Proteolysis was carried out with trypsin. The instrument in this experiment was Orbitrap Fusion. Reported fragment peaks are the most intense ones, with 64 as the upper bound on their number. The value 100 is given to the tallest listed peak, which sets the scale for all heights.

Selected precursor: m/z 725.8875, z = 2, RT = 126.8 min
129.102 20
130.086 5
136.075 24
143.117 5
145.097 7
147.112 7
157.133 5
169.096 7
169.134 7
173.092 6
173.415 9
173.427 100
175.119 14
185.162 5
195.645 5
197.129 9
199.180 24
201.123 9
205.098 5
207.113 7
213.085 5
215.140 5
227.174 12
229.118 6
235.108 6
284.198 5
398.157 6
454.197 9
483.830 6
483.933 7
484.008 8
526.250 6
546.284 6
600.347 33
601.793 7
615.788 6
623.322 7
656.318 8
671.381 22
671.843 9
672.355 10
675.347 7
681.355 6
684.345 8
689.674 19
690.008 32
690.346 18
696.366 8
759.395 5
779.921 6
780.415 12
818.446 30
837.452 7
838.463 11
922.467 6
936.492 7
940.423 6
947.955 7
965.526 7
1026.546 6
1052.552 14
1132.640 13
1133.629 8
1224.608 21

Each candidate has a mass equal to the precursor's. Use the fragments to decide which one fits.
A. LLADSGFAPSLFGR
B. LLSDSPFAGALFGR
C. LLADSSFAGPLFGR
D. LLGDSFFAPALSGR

Candidate D. Matched b and y ions per candidate: 3 for A, 4 for B, 3 for C and 9 for D.

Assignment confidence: firm, 99%
Ions assigned: 175.119 [y1], 600.347 [y6], 671.381 [y7], 818.446 [y8], 965.526 [y9], 1052.552 [y10], 1224.608 [y12], 227.174 [b2], 284.198 [b3], 199.180 [a2]